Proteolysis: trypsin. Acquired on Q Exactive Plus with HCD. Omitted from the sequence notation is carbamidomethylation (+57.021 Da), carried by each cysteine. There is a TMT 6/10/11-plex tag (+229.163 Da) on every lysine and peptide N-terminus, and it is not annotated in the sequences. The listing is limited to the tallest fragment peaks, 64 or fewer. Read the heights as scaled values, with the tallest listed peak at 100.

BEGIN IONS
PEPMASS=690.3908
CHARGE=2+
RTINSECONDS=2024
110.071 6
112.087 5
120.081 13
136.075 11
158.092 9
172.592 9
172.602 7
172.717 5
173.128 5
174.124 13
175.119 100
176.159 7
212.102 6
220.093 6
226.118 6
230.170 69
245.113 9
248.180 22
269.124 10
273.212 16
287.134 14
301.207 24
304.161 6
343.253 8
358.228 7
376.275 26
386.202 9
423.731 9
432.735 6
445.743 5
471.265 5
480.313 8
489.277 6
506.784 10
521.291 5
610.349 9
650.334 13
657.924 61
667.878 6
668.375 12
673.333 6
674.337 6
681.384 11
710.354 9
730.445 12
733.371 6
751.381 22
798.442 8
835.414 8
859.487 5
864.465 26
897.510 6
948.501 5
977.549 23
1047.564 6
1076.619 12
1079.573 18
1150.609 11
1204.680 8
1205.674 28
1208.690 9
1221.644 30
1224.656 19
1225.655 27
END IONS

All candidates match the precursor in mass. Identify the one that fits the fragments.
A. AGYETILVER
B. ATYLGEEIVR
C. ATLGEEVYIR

AGYETILVER, option A.

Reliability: very high, 99%
Annotation:
* 112.087 = Imm-R-17
* 136.075 = Imm-Y
* 158.092 = y1-17
* 175.119 = y1
* 230.170 = cleaved tag
* 273.212 = a1
* 287.134 = y2-17
* 301.207 = b1
* 304.161 = y2
* 358.228 = b2
* 386.202 = y3-17
* 521.291 = b3
* 650.334 = b4
* 681.384 = parent-18^2
* 730.445 = y6
* 733.371 = b5-18
* 751.381 = b5
* 859.487 = y7
* 864.465 = b6
* 977.549 = b7
* 1076.619 = b8
* 1079.573 = y9